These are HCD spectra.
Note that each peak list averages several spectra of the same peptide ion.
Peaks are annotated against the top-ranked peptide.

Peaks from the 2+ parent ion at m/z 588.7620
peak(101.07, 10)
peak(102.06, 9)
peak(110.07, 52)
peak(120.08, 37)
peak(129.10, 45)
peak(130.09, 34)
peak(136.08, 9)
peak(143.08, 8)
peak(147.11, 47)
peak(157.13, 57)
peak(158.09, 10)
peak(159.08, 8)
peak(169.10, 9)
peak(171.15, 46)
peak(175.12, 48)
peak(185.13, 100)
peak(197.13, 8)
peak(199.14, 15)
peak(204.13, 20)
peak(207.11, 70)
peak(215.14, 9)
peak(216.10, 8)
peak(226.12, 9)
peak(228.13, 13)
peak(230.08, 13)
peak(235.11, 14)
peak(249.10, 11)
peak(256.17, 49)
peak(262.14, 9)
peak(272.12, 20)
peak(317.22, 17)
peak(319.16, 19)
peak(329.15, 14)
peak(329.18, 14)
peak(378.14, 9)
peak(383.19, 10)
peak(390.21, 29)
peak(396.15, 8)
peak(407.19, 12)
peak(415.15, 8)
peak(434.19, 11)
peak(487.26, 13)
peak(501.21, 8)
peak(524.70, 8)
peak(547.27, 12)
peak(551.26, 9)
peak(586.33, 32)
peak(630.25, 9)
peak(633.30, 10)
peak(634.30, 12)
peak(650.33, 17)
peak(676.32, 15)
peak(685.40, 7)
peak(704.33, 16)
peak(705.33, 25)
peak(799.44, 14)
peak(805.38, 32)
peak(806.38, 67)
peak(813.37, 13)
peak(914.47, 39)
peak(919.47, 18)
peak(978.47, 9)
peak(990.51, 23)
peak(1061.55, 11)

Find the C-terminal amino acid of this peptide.
Lysine (K)

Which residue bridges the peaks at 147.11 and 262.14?
gap=115.03; residue=aspartate (D); residue mass=115.03

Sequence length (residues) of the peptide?
It contains 10 residues.

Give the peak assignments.
147.11 -> y1, 262.14 -> y2, 319.16 -> y3, 434.19 -> y4, 547.27 -> y5, 676.32 -> y6, 813.37 -> y7, 407.19 -> y7++, 235.11 -> b2, 501.21 -> b4, 630.25 -> b5, 129.10 -> y1-H2O, 130.09 -> y1-NH3, 207.11 -> a2, 378.14 -> int EHE-H2O, 396.15 -> int EHE, 102.06 -> imm(E), 110.07 -> imm(H), 120.08 -> imm(F)

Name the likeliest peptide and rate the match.
1. SFEHELDGDK, probability 99%

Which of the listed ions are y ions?
y1, y2, y3, y4, y5, y6 and y7.